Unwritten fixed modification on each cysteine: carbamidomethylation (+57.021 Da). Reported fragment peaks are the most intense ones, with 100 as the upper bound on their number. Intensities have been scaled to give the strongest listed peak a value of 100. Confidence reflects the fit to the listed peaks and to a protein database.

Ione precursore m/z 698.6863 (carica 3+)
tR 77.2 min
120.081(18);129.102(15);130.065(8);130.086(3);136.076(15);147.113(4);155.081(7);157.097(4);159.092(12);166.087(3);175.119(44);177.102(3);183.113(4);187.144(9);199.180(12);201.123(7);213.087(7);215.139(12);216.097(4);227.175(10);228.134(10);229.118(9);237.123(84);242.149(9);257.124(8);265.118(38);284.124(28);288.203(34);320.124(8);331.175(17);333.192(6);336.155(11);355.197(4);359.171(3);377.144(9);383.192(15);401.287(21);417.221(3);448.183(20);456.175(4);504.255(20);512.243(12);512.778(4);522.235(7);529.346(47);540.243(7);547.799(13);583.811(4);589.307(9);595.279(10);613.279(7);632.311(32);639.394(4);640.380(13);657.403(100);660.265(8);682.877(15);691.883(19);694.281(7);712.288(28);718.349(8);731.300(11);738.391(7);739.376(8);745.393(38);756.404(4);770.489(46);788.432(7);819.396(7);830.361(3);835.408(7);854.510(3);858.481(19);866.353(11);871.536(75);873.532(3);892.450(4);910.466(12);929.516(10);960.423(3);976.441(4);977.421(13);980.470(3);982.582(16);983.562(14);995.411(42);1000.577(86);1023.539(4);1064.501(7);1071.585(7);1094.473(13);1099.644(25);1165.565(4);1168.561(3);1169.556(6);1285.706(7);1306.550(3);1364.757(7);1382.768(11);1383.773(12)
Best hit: TYAGFGDPGEVETLQQIIR
Probability: 99%
Close rivals: none
Modifications: none
Monoisotopic mass: 2093.0429 Da
Share of listed intensity explained: 67%
Observed mass: 2093.037 Da
Fragment ions: F immonium 120.08; Y immonium 136.08; int. PG 155.08; y1 175.12; int. TL-CO 187.14; int. II-CO 199.18; int. EV-CO 201.12; int. DP 213.09; int. TL 215.14; int. II 227.18; int. EV 229.12; a2 237.12; int. LQ 242.15; int. QQ 257.12; b2 265.12; int. PGE 284.12; y2 288.20; int. FGD 320.12; b3 336.16; int. GFGD 377.14; int. PGEV 383.19; y3 401.29; b5-H2O 522.24; y4 529.35; b5 540.24; int. PGEVET 613.28; y5-NH3 640.38; y5 657.40; y12-H2O^2+ 682.88; y12^2+ 691.88; b7-H2O 694.28; b7 712.29; y6 770.49; y7-NH3 854.51; y7 871.54; b10 995.41; y8 1000.58; b11 1094.47; y9 1099.64; y11 1285.71; b13-H2O 1306.55; y12-H2O 1364.76; y12 1382.77; y12 iso1 1383.77

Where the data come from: The proteins had been digested by trypsin. Recorded with HCD fragmentation (instrument: Q Exactive).